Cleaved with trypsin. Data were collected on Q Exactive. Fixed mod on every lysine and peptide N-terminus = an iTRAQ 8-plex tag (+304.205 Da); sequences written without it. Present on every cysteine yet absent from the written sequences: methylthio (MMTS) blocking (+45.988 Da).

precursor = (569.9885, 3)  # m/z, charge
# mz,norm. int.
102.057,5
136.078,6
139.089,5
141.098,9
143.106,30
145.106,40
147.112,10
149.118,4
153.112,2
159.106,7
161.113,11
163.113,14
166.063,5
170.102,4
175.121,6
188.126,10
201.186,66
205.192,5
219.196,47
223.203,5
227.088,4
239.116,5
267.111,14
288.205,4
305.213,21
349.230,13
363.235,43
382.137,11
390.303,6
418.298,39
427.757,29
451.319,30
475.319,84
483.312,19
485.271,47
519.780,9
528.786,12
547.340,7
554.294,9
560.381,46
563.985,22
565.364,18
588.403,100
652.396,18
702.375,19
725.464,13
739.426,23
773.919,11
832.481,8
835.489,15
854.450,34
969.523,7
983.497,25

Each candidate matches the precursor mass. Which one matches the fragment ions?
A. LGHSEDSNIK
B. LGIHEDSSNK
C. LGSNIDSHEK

B, sequence LGIHEDSSNK.

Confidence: 99%
Interpreted peaks:
102.06,imm E
239.12,internal-HE-CO
267.11,internal-HE
305.21,intact tag
363.24,b4++
382.14,internal-HED
390.30,a1
418.30,b1
427.76,b5++
451.32,y1
475.32,b2
485.27,b6++
519.78,b7-H2O++
528.79,b7++
563.99,precursor-H2O+++
565.36,y2
588.40,b3
652.40,y3
725.46,b4
739.43,y4
854.45,y5
983.50,y6